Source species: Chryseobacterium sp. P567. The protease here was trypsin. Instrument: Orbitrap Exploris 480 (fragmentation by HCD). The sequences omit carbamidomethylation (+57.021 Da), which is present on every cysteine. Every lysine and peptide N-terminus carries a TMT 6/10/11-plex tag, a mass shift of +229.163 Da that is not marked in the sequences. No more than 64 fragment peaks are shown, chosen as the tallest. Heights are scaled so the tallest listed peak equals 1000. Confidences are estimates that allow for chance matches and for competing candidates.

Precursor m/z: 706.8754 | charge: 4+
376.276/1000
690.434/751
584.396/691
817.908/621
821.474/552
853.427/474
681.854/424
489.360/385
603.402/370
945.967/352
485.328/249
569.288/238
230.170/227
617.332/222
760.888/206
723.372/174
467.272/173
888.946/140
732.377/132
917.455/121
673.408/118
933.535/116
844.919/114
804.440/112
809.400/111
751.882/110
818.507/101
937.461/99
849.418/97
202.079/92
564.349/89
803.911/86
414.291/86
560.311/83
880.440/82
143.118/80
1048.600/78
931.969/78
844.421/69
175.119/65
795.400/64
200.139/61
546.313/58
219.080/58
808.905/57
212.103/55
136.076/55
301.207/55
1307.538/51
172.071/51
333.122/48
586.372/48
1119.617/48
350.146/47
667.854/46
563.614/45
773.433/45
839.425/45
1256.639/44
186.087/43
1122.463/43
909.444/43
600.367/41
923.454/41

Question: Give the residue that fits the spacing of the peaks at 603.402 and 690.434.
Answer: The difference is 87.032, which corresponds to serine (S), residue mass 87.032.

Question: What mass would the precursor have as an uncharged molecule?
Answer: 2823.472 Da; that is (m/z − 1.00728) times 4.

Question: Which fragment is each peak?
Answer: [(376.276, "y1+"), (690.434, "y4+"), (584.396, "b4+"), (817.908, "b13++"), (821.474, "y5+"), (853.427, "b14++"), (681.854, "b10++"), (489.360, "y2+"), (603.402, "y3+"), (945.967, "b17++"), (485.328, "b3+"), (230.170, "cleaved tag"), (617.332, "b9++"), (760.888, "b12++"), (723.372, "b11-H2O++"), (467.272, "b7++"), (888.946, "b15++"), (732.377, "b11++"), (917.455, "b16++"), (673.408, "y4-NH3+"), (933.535, "b7+"), (844.919, "b14-NH3++"), (809.400, "b13-NH3++"), (751.882, "b12-H2O++"), (818.507, "b6+"), (937.461, "b17-NH3++"), (414.291, "b2+"), (560.311, "b8++"), (880.440, "b15-NH3++"), (1048.600, "y8+"), (844.421, "b14-H2O++"), (219.080, "internal MS"), (808.905, "b13-H2O++"), (301.207, "b1+"), (172.071, "internal GN"), (333.122, "internal MSN"), (586.372, "y3-NH3+"), (1119.617, "b8+"), (350.146, "internal PHD"), (186.087, "internal NA")]

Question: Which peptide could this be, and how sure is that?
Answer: AIAVPHDWNETGNAAGGIMSNIK (very strong)

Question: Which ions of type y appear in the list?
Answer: y1, y2, y3, y4, y5 and y8.